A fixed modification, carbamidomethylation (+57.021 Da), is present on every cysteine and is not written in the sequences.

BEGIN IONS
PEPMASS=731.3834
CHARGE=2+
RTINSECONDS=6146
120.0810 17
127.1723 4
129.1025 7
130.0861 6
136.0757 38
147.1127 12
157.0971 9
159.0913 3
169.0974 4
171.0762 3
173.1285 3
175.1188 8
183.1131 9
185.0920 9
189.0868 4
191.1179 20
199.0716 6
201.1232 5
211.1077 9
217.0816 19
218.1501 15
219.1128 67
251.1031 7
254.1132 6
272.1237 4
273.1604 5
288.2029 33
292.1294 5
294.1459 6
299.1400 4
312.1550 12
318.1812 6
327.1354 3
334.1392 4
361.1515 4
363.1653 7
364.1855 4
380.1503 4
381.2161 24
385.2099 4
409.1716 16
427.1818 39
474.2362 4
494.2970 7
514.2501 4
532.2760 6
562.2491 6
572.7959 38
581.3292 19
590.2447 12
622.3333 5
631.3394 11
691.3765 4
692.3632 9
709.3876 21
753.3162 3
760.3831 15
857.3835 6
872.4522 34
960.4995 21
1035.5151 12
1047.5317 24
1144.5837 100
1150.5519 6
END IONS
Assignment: FAVPSSLEVEDLR, 99%
Mods: none
Calculated mass: 1460.7511 Da
Error: +0.8 ppm
Explained intensity: 50%
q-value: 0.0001
Observed mass: 1460.752 Da
Ion assignments: Imm-F at 120.08 | int(PS-CO) at 157.10 | int(SL-CO) at 173.13 | y1 at 175.12 | int(SL-H2O) at 183.11 | int(PS) at 185.09 | a2 at 191.12 | int(SL) at 201.12 | b2 at 219.11 | int(PSS-H2O) at 254.11 | int(PSS) at 272.12 | y2 at 288.20 | b3 at 318.18 | int(PSSL) at 385.21 | int(PSSLE) at 514.25 | y4 at 532.28 | y10++ at 572.80 | y11++ at 622.33 | y5 at 631.34 | y6 at 760.38 | y8 at 960.50 | y9 at 1047.53 | y10 at 1144.58

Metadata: Enzyme: trypsin. Which fragmentation method? HCD.